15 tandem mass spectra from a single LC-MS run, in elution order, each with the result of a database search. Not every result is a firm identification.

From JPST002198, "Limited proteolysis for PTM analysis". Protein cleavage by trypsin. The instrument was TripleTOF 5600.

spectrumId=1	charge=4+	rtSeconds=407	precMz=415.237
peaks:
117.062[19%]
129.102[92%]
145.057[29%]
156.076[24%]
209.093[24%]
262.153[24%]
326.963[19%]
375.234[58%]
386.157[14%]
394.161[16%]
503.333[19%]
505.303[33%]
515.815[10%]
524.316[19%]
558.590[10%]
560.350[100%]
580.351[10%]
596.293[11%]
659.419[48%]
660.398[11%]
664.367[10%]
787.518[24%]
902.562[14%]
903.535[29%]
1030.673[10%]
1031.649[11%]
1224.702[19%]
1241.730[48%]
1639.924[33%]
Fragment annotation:
ion	m/z
y2	262.153
y3	375.234
y4	503.333
y5	560.350
y6	659.419
y7	787.518
y9++	515.815
y11	1241.730
y14+++	505.303
y15+++	524.316
y11-NH3	1224.702
Assignment: SGSGKPNKDKVGKISR
Reliability: 99%

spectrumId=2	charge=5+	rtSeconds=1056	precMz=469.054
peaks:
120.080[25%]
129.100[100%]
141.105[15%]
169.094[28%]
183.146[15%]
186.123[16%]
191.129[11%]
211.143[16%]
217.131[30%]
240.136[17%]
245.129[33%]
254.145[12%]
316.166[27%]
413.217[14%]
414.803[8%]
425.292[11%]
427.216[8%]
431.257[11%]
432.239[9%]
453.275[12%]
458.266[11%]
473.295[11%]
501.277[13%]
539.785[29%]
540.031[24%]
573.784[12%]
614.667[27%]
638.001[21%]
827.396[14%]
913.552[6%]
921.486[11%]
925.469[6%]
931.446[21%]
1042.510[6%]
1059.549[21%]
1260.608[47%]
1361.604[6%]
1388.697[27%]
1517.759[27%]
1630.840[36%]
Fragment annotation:
ion	m/z
y9	931.446
y10	1059.549
y11++	573.784
y12	1260.608
y13	1388.697
y14	1517.759
y15	1630.840
y18+++	638.001
b2	186.123
b5	501.277
y8-NH3	827.396
y10-NH3	1042.510
b2-NH3	169.094
b4-NH3	413.217
internal PFA	316.166
internal KNSK	458.266
imm(F)	120.080
Assignment: GKPFAPLLEKNSKSGGRNNNGR
Reliability: 90%

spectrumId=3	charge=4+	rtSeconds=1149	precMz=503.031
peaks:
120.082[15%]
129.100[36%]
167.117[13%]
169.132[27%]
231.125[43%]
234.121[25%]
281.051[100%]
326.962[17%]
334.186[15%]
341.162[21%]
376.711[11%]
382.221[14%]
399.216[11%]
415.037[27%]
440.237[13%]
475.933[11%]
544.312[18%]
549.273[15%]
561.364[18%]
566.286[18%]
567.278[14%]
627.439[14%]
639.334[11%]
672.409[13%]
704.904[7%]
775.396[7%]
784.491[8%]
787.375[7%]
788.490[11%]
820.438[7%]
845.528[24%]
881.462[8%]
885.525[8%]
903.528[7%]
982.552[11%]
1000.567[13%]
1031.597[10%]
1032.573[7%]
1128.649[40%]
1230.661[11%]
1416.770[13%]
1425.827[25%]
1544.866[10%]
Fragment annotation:
ion	m/z
y5	561.364
y7	788.490
y8	845.528
y9	1031.597
y10	1128.649
y13	1425.827
b8	881.462
b14++	775.396
y6-NH3	672.409
y13-NH3++	704.904
y14-H2O	1544.866
b5-H2O	566.286
b5-NH3	567.278
a2	234.121
internal HPV	334.186
internal PWG	341.162
imm(F)	120.082
Assignment: NFGKHPVTPWGVQTKGKK
Reliability: 90%

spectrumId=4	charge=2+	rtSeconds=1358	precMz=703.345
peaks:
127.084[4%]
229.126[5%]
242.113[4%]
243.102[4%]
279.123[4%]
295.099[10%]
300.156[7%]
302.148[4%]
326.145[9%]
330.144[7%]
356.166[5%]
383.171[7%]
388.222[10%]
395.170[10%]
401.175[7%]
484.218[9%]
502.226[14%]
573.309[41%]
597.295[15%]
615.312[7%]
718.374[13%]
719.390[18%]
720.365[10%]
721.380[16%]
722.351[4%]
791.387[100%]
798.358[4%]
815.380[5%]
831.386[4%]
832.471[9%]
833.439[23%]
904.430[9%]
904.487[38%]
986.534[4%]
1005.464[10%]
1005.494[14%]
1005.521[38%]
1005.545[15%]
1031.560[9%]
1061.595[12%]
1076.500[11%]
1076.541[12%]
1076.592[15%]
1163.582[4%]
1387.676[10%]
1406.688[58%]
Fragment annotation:
ion	m/z
y6	573.309
y8	791.387
y10	1005.521
y11	1076.541
y12	1163.582
b5	330.144
b6	401.175
b7	502.226
b8	615.312
y2-NH3	229.126
b6-H2O	383.171
b7-H2O	484.218
b8-H2O	597.295
b10-H2O	815.380
a5	302.148
Assignment: AGGGSATLSMGQAAAR
Reliability: 90%

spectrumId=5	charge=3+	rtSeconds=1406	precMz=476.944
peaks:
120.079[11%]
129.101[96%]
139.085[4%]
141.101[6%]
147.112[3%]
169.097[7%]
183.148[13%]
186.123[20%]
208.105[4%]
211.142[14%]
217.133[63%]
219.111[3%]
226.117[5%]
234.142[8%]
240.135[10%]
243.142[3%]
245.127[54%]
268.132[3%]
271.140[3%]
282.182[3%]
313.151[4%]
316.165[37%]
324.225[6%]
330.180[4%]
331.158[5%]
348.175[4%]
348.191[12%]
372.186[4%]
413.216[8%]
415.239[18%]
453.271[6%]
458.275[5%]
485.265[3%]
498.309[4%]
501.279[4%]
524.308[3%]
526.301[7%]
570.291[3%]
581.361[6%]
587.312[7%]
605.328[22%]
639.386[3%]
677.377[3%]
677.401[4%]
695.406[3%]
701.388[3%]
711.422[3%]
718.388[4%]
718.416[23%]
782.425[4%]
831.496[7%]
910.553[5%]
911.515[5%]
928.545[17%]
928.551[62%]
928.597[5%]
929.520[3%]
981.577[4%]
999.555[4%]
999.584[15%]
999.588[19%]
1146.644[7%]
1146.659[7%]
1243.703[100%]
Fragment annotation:
ion	m/z
y1	147.112
y2	234.142
y3	348.191
y5	605.328
y6	718.416
y7	831.496
y8	928.545
y9	999.584
y10	1146.659
y11	1243.703
y11+++	415.239
b2	186.123
b5	501.279
b7	711.422
y1-H2O	129.101
y3-H2O	330.180
y3-NH3	331.158
y4-H2O	458.275
y5-H2O	587.312
y6-NH3	701.388
y8-H2O	910.553
y8-NH3	911.515
y9-H2O	981.577
y12-H2O++	677.401
b2-NH3	169.097
b4-NH3	413.216
internal APL	282.182
internal PFA	316.165
internal EKN	372.186
internal PLLE	453.271
internal PFAPL	526.301
internal PFAPLL	639.386
internal PLLEKN	695.406
imm(F)	120.079
Assignment: GKPFAPLLEKNSK
Reliability: 99%

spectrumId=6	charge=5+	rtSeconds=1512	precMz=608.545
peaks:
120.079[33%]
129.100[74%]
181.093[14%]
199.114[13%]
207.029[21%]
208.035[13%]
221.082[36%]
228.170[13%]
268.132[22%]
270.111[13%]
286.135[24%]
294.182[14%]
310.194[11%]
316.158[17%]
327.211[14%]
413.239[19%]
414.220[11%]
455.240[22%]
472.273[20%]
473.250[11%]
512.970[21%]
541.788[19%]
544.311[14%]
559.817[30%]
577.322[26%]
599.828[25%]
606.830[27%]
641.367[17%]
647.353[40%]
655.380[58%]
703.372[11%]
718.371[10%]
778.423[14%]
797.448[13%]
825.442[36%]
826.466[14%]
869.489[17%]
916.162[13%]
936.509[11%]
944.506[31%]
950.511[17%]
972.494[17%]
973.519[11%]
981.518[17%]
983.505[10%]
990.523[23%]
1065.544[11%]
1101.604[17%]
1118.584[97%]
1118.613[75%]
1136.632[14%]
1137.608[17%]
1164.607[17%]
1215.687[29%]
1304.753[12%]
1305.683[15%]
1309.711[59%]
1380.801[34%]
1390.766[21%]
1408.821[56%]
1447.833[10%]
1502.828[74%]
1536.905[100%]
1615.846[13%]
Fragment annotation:
ion	m/z
y2	294.182
y6	647.353
y8	950.511
y10	1118.613
y10++	559.817
y13++	703.372
y14	1502.828
y15+++	544.311
y16+++	577.322
b3	327.211
b9	981.518
b10++	541.788
b12	1309.711
b12++	655.380
b13	1408.821
b14	1536.905
b14+++	512.970
y10-NH3	1101.604
b7-NH3	778.423
b10-NH3	1065.544
b11-NH3	1164.607
b13-H2O	1390.766
a13	1380.801
internal VK	228.170
imm(F)	120.079
Assignment: VARNPRTGETVKVKPTSVPAFRPGAQFK
Reliability: 90%

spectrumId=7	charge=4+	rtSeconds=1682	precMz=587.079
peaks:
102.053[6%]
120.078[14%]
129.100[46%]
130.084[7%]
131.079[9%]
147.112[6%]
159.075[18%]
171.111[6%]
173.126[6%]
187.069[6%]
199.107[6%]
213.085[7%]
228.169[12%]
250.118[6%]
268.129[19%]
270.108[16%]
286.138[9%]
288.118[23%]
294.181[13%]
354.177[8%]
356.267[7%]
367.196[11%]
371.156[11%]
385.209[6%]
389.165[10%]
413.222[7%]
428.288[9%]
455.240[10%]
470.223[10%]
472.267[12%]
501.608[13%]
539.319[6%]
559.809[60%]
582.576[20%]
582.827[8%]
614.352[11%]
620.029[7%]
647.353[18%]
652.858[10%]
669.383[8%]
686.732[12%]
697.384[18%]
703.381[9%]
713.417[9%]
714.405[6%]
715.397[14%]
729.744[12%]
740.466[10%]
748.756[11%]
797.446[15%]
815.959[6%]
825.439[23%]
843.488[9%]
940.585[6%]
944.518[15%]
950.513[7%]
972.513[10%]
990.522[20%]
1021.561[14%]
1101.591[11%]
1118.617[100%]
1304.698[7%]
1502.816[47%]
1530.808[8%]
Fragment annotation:
ion	m/z
y1	147.112
y2	294.181
y6	647.353
y8	950.513
y9	1021.561
y10	1118.617
y10++	559.809
y12	1304.698
y12++	652.858
y13++	703.381
y14	1502.816
y14+++	501.608
y15++	815.959
y17+++	620.029
y19+++	686.732
y20+++	729.744
y21+++	748.756
b2	159.075
b3	288.118
b4	389.165
b7	715.397
b8	843.488
b12++	614.352
y1-H2O	129.100
y1-NH3	130.084
y10-NH3	1101.591
b3-H2O	270.108
b4-H2O	371.156
b5-H2O	470.223
b7-H2O	697.384
a2	131.079
parent-H2O++++	582.576
parent-NH3++++	582.827
internal PT-CO	171.111
internal GE	187.069
internal PT	199.107
internal VK	228.169
internal PTS-H2O	268.129
internal PTS	286.138
internal PGAQ	354.177
internal KVK	356.267
internal PTSV	385.209
internal TVKV	428.288
internal PAFR	472.267
imm(F)	120.078
Assignment: TGETVKVKPTSVPAFRPGAQFK
Reliability: 99%

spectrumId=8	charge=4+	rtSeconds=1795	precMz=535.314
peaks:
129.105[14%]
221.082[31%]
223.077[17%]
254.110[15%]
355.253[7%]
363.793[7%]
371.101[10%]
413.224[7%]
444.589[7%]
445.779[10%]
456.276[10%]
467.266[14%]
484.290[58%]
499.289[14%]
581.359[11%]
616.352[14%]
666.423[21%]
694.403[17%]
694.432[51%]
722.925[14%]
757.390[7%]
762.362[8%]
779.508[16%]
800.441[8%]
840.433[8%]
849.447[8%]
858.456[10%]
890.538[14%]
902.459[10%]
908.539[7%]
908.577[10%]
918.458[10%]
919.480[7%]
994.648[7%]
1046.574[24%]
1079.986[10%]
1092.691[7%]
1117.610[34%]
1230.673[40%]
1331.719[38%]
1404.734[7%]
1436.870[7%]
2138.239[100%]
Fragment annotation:
ion	m/z
y8	918.458
y9	1046.574
y10	1117.610
y11	1230.673
y12	1331.719
y12+++	444.589
y13++	722.925
b4	484.290
b6	694.432
b8	908.539
b10	1092.691
b13	1436.870
b4-NH3	467.266
b8-H2O	890.538
b8-H2O++	445.779
parent	2138.239
Assignment: RVVEPLITLAKTDSVANRR
Reliability: 90%

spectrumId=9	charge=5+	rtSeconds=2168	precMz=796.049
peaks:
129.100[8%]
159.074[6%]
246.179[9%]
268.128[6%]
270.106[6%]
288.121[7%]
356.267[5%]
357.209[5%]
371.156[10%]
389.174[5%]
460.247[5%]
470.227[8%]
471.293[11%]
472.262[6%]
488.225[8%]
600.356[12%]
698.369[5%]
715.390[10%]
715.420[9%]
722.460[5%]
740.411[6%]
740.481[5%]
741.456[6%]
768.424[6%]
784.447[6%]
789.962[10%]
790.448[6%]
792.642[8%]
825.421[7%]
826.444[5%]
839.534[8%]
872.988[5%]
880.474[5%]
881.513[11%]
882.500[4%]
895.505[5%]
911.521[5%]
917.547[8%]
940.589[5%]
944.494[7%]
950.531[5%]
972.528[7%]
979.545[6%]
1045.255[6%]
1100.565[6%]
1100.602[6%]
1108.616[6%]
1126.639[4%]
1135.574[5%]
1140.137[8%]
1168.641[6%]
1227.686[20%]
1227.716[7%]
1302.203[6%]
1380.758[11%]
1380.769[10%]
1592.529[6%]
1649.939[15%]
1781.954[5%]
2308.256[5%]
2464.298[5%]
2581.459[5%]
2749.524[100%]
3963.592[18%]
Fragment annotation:
ion	m/z
y2	246.179
y5	471.293
y8	768.424
y9	881.513
y14	1380.758
y15++	740.411
y16++	789.962
y17	1649.939
y25	2581.459
y27	2749.524
y31+++	1045.255
b2	159.074
b3	288.121
b4	389.174
b7	715.390
b12	1227.686
b35++	1781.954
b3-H2O	270.106
b4-H2O	371.156
b5-H2O	470.227
b7-NH3	698.369
parent-NH3^5	792.642
internal KVK	356.267
Assignment: TGETVKVKPTSVPAFRPGAQFKAVVSGAQRLPAEGPAVK
Reliability: 90%

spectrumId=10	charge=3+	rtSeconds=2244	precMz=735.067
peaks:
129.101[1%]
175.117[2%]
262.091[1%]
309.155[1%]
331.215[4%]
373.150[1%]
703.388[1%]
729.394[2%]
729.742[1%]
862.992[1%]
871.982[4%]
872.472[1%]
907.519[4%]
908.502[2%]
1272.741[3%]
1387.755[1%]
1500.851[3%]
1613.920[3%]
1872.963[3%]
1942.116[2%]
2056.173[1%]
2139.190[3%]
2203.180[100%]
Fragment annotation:
ion	m/z
y1	175.117
y2	331.215
y6	703.388
y11	1272.741
y12	1387.755
y13	1500.851
y15++	871.982
y16++	907.519
y17	1942.116
y18	2056.173
b2	262.091
b14	1613.920
b17	1872.963
y15-H2O++	862.992
b3-NH3	373.150
parent-NH3+++	729.394
parent	2203.180
Assignment: M[Oxidation]NKAELIDVLTQKLGSDRR
Reliability: 99%

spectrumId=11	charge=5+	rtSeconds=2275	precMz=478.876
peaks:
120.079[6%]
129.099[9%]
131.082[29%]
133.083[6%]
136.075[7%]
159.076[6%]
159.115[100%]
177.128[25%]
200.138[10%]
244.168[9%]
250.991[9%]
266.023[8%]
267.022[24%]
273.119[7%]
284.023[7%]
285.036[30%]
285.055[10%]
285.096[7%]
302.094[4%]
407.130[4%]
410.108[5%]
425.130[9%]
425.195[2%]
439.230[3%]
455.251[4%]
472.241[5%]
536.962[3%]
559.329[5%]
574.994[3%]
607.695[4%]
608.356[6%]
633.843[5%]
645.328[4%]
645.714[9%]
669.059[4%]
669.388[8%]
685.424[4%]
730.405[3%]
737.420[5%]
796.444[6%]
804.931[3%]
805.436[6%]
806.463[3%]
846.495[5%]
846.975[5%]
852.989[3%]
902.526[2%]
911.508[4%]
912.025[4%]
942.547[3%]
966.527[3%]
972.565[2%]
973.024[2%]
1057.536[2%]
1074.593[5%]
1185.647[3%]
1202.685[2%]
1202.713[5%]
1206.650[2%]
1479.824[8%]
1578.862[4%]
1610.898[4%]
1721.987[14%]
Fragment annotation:
ion	m/z
y2	244.168
y10	1202.713
y13++	804.931
y13+++	536.962
y14	1721.987
y15+++	607.695
y17+++	669.059
b2	159.076
b3	273.119
b7	669.388
y13-NH3++	796.444
y14-NH3++	852.989
y15-NH3++	902.526
b5-H2O	439.230
b17-H2O++	973.024
a2	131.082
imm(Y)	136.075
Assignment: SANIALVLYKDGERRYILAPK
Reliability: 90%

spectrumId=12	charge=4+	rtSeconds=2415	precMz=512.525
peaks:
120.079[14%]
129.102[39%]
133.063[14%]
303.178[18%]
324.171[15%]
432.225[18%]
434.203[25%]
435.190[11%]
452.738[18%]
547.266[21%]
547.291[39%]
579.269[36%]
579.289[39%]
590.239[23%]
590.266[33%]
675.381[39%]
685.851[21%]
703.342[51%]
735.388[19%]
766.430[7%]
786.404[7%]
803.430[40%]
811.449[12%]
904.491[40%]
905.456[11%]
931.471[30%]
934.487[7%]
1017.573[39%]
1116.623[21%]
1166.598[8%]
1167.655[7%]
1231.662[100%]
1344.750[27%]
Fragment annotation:
ion	m/z
y4	434.203
y5	547.291
y6	675.381
y7	803.430
y8	904.491
y8++	452.738
y9	1017.573
y10	1116.623
y11	1231.662
y12	1344.750
b5	590.266
b6	703.342
b8	931.471
y7-NH3	786.404
Assignment: M[Oxidation]NKAELIDVLTQKLGSDR
Reliability: 99%

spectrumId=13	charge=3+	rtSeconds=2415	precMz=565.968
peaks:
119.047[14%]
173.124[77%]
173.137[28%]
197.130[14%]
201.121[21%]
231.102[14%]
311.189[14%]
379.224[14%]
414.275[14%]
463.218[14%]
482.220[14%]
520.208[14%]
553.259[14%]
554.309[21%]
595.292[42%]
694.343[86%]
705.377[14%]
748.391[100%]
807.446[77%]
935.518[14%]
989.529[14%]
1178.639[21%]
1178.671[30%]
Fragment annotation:
ion	m/z
y5	595.292
y6	694.343
y7	807.446
y8	935.518
y10++	554.309
y11	1178.639
y14++	748.391
b2	201.121
y9-NH3	989.529
a2	173.124
internal VSEF	463.218
Assignment: SLSTEATAKIVSEFGR
Reliability: 90%

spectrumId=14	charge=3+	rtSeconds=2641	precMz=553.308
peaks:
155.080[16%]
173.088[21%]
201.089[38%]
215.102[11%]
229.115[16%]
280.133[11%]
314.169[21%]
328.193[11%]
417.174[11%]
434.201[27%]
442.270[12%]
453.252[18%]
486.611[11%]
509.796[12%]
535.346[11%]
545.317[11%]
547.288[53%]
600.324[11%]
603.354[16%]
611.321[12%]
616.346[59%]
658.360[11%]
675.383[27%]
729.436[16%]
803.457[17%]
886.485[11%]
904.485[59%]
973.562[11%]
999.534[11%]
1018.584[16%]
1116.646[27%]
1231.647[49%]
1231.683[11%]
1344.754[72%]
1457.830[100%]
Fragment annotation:
ion	m/z
y4	434.201
y5	547.288
y6	675.383
y8	904.485
y10	1116.646
y11	1231.647
y11++	616.346
y12	1344.754
y13	1457.830
b2	201.089
b3	314.169
y4-NH3	417.174
y6-NH3	658.360
y8-H2O	886.485
internal DV	215.102
internal VLTQ	442.270
Assignment: AELIDVLTQKLGSDR
Reliability: 99%

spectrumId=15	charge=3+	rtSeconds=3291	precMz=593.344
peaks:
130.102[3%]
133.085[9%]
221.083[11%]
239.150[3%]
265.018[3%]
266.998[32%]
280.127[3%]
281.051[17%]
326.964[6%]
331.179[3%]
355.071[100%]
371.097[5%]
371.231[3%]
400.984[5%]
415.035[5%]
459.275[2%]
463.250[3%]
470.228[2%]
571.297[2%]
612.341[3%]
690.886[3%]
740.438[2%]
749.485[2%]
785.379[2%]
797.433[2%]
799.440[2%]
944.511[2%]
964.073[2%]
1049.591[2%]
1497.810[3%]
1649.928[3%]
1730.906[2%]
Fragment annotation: none
Assignment: none found